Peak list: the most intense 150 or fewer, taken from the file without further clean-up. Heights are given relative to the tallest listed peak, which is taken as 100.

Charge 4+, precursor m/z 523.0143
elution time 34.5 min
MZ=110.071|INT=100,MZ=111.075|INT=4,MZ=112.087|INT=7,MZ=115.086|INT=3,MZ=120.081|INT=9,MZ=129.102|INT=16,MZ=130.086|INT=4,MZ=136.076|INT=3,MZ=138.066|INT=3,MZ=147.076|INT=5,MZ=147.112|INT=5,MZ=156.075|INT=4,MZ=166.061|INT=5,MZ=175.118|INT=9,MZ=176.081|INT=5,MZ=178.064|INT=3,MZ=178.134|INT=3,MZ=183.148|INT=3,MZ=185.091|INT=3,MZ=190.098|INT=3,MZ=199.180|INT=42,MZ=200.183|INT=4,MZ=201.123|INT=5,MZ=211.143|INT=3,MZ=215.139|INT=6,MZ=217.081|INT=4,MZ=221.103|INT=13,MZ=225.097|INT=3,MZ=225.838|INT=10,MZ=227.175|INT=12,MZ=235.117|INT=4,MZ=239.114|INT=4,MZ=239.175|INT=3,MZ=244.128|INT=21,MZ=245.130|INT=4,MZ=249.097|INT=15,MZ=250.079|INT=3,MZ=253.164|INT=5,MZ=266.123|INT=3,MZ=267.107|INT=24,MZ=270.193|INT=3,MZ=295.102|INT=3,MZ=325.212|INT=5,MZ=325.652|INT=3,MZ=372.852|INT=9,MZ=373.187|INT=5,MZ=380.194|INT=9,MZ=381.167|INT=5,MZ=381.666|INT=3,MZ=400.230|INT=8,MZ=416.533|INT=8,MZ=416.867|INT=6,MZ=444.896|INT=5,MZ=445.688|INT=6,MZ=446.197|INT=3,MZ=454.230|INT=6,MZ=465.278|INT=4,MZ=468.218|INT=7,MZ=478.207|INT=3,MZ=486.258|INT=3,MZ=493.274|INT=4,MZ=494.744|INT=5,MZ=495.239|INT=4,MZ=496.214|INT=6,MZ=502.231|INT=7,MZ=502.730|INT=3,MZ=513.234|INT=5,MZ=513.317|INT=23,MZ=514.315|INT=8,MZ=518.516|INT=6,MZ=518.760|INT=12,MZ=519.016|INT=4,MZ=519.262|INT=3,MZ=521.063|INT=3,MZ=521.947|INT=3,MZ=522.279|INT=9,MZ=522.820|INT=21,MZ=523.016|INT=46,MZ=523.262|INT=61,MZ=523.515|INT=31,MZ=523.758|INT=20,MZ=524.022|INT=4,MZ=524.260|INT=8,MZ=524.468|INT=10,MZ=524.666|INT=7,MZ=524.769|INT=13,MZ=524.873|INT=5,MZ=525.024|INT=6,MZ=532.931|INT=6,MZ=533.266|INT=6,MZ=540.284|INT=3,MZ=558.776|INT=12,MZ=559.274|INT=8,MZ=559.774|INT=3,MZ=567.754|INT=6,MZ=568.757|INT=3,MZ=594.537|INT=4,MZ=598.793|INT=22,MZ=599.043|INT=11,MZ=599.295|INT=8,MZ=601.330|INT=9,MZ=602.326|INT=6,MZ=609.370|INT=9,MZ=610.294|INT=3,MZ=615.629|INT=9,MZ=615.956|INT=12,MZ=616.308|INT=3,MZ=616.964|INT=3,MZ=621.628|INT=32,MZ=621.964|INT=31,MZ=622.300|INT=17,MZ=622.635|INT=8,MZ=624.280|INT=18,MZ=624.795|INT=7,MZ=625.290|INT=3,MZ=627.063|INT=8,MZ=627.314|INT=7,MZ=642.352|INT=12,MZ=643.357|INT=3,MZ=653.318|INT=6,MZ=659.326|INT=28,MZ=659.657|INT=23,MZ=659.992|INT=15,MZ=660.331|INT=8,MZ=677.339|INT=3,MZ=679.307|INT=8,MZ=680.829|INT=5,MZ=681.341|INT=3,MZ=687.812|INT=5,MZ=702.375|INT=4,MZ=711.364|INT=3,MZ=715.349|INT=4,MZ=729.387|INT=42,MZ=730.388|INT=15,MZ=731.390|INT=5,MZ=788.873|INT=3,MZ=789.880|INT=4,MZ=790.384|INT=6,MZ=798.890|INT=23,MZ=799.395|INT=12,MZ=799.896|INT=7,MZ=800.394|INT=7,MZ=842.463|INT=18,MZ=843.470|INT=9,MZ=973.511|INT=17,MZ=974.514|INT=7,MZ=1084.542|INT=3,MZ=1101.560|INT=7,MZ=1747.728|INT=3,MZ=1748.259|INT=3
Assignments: y1 147.076 | y2 244.128 | y3 400.230 | y4 513.317 | y5 642.352 | y6 729.387 | y7 842.463 | y8 973.511 | y9 1101.560 | y14²⁺ 798.890 | y14³⁺ 532.931 | y16³⁺ 621.628 | y17³⁺ 659.326 | b2 227.175 | b4 493.274 | b9²⁺ 494.744 | b10²⁺ 558.776 | b10³⁺ 372.852 | b11³⁺ 416.533 | b12²⁺ 680.829 | b12³⁺ 454.230 | b14²⁺ 788.873 | y6-H2O 711.364 | y9-NH3 1084.542 | y14-H2O²⁺ 789.880 | y14-NH3²⁺ 790.384 | b13-H2O²⁺ 715.349 | a2 199.180 | a4 465.278 | p-H2O⁴⁺ 518.516 | p-NH3⁴⁺ 518.760 | p⁴⁺ 523.016 | int PS 185.091 | int LS 201.123 | int SE 217.081 | int SH 225.097 | int HP 235.117 | int EH-CO 239.114 | int ML 245.130 | int EH-H2O 249.097 | int HQ 266.123 | int EH 267.107 | int IR 270.193 | int QML 373.187 | int IEH 380.194 | int PSSSH 496.214 | H immonium 110.071 | R-NH3 immonium 112.087 | H immonium iso1 111.075 | a2 iso1 200.183 | b11³⁺ iso1 416.867 | y4 iso1 514.315 | p⁴⁺ iso1 523.262 | p⁴⁺ iso2 523.515 | y14³⁺ iso1 533.266 | b10²⁺ iso1 559.274 | b10²⁺ iso2 559.774 | y16³⁺ iso1 621.964 | y16³⁺ iso2 622.300 | y16³⁺ iso3 622.635 | y5 iso1 643.357 | y17³⁺ iso1 659.657 | y17³⁺ iso2 659.992 | y17³⁺ iso3 660.331 | y6 iso1 730.388 | y6 iso2 731.390 | y14²⁺ iso1 799.395 | y14²⁺ iso2 799.896 | y14²⁺ iso3 800.394 | y7 iso1 843.470 | y8 iso1 974.514
Candidates, best first:
  LIEHPSSSHQMLSEIRPQ - 99%
Modified residues: none | Theoretical neutral mass: 2088.0422 Da | Intensity explained: 66% | Cleavages seen: 12 of 17 | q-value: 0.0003 | From protein: AT-rich interactive domain-containing protein 2 (ARID2, Q68CP9) | Taxon: Homo sapiens | Observed mass: 2088.028 Da | Cleavage: one end was not made by the enzyme | Residues whose order the peaks leave open: E3-H4, P5-H9

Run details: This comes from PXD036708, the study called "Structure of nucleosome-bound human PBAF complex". Taxon: Homo sapiens. Experimental condition: strain: Expi293F; material: purified recombinant PBAF complex bound to acetylated nucleosome; treatment: DSS cross-linking with ADP-BeF3. Proteins were cut into peptides with trypsin. Run on Q Exactive, fragmented with HCD.